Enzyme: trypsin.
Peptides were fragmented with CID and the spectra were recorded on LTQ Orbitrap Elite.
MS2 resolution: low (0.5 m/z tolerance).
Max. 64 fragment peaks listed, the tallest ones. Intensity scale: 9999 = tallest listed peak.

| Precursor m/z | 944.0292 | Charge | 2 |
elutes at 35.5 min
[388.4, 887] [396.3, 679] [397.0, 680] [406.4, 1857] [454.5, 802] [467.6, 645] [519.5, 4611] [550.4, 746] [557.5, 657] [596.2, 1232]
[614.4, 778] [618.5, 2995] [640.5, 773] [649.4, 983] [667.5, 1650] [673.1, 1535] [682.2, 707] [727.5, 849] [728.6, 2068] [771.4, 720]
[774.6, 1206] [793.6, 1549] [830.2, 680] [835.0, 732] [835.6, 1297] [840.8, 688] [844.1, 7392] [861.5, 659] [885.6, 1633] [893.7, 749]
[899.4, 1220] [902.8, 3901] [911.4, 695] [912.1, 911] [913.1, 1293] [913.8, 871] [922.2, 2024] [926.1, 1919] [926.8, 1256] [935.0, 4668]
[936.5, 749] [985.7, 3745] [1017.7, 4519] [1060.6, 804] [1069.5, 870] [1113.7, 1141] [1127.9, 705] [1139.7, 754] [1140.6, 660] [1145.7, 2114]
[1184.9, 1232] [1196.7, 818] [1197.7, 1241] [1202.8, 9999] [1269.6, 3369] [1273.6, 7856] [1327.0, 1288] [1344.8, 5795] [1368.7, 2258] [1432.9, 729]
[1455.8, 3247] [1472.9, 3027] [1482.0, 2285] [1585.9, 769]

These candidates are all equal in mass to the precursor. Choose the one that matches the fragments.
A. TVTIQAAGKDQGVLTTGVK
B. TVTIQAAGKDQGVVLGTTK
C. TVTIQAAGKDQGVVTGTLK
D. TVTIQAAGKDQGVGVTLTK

B fits best.

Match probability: 99%
Identified fragments:
388.4 → y4-H2O
406.4 → y4
519.5 → y5
557.5 → b11++
614.4 → b6
618.5 → y6
667.5 → b7-H2O
673.1 → y14++
774.6 → y8
793.6 → y16++
844.1 → y17++
885.6 → y9-NH3
893.7 → y18++
902.8 → y9
935.0 → precursor-H2O++
985.7 → b10
1017.7 → y10
1113.7 → b11
1127.9 → y11-H2O
1145.7 → y11
1184.9 → y12-H2O
1202.8 → y12
1269.6 → b13
1273.6 → y13
1344.8 → y14
1368.7 → b14
1472.9 → y15
1482.0 → b15
1585.9 → y16